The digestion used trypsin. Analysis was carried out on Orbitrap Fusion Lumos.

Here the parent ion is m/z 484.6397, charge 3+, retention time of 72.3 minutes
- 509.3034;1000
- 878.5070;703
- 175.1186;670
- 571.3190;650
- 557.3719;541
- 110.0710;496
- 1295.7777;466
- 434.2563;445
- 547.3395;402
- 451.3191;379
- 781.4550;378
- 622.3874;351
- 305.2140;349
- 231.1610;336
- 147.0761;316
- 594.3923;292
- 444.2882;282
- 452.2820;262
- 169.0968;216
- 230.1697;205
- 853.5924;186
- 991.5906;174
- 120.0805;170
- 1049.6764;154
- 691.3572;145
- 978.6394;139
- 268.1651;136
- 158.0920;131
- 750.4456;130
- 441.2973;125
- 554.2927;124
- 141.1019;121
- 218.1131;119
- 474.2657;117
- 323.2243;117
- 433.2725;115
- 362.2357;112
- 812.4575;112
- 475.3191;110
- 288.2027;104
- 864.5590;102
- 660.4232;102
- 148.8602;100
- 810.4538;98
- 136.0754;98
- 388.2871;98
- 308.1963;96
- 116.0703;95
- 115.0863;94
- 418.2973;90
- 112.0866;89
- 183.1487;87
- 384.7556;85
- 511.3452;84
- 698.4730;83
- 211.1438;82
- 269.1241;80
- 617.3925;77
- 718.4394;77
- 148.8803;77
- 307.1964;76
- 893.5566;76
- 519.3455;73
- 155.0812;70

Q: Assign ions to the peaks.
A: y1 +R at 175.12, y4 +AVE at 474.27, y5 +P at 571.32, y7 +PL at 781.46, y8 +P at 878.51, y9 +L at 991.59, b1++ +(+304.21)-R at 231.16, b4++ +LPP at 384.76, b5++ +L at 441.30, b6 +P at 978.64, b7 +A at 1049.68, y1-NH3 at 158.09, y5-NH3 at 554.29, b2-NH3 at 557.37, b5-NH3 at 864.56, internal PAV at 268.17, internal LPP at 308.20, imm(R-NH3) at 112.09, tag ion at 305.21

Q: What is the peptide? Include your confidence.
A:
- (+304.21)-RLPPLPAVER (confident)

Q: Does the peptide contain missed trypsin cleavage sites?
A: Missed cleavages: 1; C-terminal to R1.

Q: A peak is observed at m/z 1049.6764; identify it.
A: The identity of the m/z 1049.6764 peak is b7: the first 7 residues (RLPPLPA), charge 1+.